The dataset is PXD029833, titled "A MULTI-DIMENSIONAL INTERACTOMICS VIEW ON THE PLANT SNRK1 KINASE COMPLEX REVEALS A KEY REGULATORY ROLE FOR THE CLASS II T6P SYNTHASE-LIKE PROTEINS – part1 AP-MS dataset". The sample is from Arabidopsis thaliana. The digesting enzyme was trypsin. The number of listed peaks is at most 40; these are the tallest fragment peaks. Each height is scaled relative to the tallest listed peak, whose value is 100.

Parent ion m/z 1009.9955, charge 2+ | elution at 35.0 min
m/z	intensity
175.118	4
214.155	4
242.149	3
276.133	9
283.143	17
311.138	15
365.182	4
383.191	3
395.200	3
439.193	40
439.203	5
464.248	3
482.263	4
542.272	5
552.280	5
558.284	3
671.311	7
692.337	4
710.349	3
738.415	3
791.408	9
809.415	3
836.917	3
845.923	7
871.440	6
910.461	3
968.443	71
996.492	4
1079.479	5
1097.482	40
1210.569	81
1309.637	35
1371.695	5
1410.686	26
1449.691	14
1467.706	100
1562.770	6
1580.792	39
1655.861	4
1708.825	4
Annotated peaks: 175.118 is y1; 214.155 is int. QI-CO; 242.149 is int. QI; 276.133 is int. FQ; 283.143 is a2; 311.138 is b2; 395.200 is y3; 439.193 is b3; 542.272 is y4; 552.280 is b4; 671.311 is y5; 692.337 is b6-H2O; 710.349 is b6; 791.408 is b7-H2O; 809.415 is b7; 845.923 is y15-H2O^2; 968.443 is y8; 1079.479 is y9-H2O; 1097.482 is y9; 1210.569 is y10; 1309.637 is y11; 1410.686 is y12; 1449.691 is y13-H2O; 1467.706 is y13; 1562.770 is y14-H2O; 1580.792 is y14
First choice: YFQIGTVIEPAEEFYGR
ID confidence: very strong
Alternatives: nothing close
Chemical formula: C95H135N21O28
Mass error: -1.0 ppm
Share of listed intensity explained: 91%
Backbone bonds with an ion: 12 of 16
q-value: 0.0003